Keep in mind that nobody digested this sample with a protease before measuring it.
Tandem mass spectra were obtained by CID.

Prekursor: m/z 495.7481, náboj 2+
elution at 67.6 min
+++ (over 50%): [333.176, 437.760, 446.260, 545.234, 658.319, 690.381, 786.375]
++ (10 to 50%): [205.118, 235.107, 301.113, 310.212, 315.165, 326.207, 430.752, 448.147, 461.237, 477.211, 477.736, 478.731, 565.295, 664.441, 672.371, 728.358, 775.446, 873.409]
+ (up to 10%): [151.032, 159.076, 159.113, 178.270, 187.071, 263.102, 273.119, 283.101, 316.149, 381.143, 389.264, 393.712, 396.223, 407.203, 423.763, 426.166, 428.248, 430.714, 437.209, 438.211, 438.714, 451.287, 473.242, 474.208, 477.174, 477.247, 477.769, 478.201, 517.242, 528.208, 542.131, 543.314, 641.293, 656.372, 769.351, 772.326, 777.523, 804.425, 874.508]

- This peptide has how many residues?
  Its length is 9 residues.

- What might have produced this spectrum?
  1. DANPFLQSV 99%

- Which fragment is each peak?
  205.118 [y2]; 333.176 [y3]; 446.260 [y4]; 690.381 [y6]; 804.425 [y7]; 187.071 [b2]; 301.113 [b3]; 545.234 [b5]; 658.319 [b6]; 786.375 [b7]; 873.409 [b8]; 315.165 [y3-H2O]; 316.149 [y3-NH3]; 428.248 [y4-H2O]; 672.371 [y6-H2O]; 283.101 [b3-H2O]; 381.143 [b4-NH3]; 528.208 [b5-NH3]; 641.293 [b6-NH3]; 769.351 [b7-NH3]; 159.076 [a2]; 273.119 [a3]; 517.242 [a5]

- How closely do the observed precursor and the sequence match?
  m/z calculated: 495.7482. Resulting error: -0.2 ppm.

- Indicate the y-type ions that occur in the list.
  y2, y3, y4, y6 and y7.

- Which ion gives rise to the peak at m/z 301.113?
  m/z 301.113 is identified as b3, representing the first 3 residues (DAN), charge 1+.

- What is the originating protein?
  Mediator of RNA polymerase II transcription subunit 15 (MED15, Q96RN5), residues 744 to 752.